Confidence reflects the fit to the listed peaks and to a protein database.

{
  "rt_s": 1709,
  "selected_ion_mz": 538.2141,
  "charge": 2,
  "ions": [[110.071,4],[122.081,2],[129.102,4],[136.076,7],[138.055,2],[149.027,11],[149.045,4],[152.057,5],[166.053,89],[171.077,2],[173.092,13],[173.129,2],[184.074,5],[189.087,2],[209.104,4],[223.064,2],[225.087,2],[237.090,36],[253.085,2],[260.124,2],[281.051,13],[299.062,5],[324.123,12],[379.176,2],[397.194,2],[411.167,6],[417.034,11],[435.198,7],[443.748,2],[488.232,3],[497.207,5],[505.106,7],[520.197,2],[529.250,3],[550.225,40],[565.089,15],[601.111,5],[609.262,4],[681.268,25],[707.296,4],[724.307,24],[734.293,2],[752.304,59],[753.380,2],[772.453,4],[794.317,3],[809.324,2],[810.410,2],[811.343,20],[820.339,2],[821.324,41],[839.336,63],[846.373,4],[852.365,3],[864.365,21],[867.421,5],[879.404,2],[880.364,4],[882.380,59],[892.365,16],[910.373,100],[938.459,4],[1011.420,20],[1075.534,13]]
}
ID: RYDDMASAM[+15.9949]
Chance of being right: 99%
Modified residues: oxidation on M9 | Elemental formula: C42H66N12O17S2 | Calculated mass: 1074.4110 Da | Matched intensity: 73% | Bond coverage: 6 of 8 | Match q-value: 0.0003 | Protein match: 14-3-3 protein eta (YWHAH, Q04917) | Organism: Homo sapiens | Observed mass: 1074.414 Da | Order not shown by the fragments: R1-D3
Peak annotations: 166.05: y(1), 237.09: y(2), 324.12: y(3), 435.20: b(3), 550.23: b(4), 681.27: b(5), 752.30: b(6), 839.34: b(7), 910.37: b(8), 173.09: y(2)-64, 260.12: y(3)-64, 734.29: b(6)-18, 821.32: b(7)-18, 411.17: b(7)-18(2+), 892.37: b(8)-18, 724.31: a(6), 811.34: a(7), 882.38: a(8), 136.08: Imm-Y

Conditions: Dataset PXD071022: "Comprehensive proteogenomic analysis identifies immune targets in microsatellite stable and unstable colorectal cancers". Taxonomy: Homo sapiens. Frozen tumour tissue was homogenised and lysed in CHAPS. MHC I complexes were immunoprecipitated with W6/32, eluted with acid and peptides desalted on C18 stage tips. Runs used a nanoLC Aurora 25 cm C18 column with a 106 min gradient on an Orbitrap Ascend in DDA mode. Note that the peptides were measured with no protease digestion. Instrument | Orbitrap Ascend.